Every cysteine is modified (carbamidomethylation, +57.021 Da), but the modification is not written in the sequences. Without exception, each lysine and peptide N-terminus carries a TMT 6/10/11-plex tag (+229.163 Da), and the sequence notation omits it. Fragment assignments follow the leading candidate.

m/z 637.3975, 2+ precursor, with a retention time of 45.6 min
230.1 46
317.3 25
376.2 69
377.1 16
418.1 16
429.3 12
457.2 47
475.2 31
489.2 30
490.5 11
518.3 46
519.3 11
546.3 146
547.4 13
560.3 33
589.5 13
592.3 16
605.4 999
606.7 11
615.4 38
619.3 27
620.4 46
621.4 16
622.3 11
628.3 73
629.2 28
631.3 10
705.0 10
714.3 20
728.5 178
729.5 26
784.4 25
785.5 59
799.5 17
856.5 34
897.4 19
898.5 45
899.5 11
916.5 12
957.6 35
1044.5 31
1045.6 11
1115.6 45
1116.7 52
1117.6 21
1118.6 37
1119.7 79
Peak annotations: y1 at 376.2, y2 at 489.2, y3 at 560.3, y5 at 728.5, y7 at 856.5, y8 at 957.6, b1 at 317.3, b3 at 475.2, b4 at 546.3, b6 at 714.3, b7 at 785.5, b8 at 898.5, b3-H2O at 457.2, a4 at 518.3, a5 at 615.4, p-H2O++ at 628.3, y1 isotope at 377.1, b4 isotope at 547.4, y5 isotope at 729.5, b8 isotope at 899.5
Leading candidate: STGAPAAIK 99%
Elemental formula: C51[13C]8H102N12[15N]2O16
Monoisotopic mass: 1272.7807 Da
Precursor mass error: -0.2 ppm
Intensity explained: 37%
Backbone bonds with an ion: 7 of 8
Protein's organism: Homo sapiens

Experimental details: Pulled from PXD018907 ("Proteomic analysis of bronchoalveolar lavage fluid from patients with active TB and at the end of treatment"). The sample derives from Homo sapiens. The sample: material: bronchoalveolar lavage fluid supernatant; mixed groups: active TB pretreatment and end of treatment in one TMT set; extract: albumin and IgG depleted, C18 StageTip fractionated peptides; fraction: fraction 5. Protease used: trypsin. Instrument: Orbitrap Fusion Lumos, CID. MS2 resolution: low (0.5 m/z tolerance).